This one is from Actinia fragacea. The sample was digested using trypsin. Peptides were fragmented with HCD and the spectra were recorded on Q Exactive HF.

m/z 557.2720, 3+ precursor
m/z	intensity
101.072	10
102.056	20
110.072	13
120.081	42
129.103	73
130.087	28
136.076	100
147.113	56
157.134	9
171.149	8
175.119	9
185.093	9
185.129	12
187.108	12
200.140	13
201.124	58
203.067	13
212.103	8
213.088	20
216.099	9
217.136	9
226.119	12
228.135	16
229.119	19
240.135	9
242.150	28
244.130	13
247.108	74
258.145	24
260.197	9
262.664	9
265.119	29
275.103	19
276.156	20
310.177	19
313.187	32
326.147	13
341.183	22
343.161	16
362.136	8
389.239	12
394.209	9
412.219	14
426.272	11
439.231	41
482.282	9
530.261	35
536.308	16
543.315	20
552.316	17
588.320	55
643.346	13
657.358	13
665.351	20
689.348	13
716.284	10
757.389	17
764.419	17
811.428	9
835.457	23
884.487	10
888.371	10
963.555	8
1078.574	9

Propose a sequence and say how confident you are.
EYSDPDKAVEFLEK
Probability: 0.99

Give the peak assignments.
102.056 [a1]; 120.081 [immonium F]; 129.103 [y1-H2O]; 130.087 [y1-NH3]; 136.076 [immonium Y]; 147.113 [y1]; 185.093 [DP-CO internal]; 200.140 [KA internal]; 201.124 [VE-CO internal]; 203.067 [SD internal]; 213.088 [DP internal]; 229.119 [VE internal]; 244.130 [DK internal]; 258.145 [y2-H2O]; 265.119 [a2]; 275.103 [b2-H2O]; 276.156 [y2]; 341.183 [PDK internal]; 362.136 [b3-H2O]; 389.239 [y3]; 412.219 [PDKA internal]; 482.282 [y8++]; 536.308 [y4]; 588.320 [y10++]; 665.351 [y5]; 689.348 [y12++]; 764.419 [y6]; 835.457 [y7]; 888.371 [b8-H2O]; 963.555 [y8]; 1078.574 [y9]

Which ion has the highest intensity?
At m/z 136.076: immonium Y, corresponding to the immonium ion of tyrosine.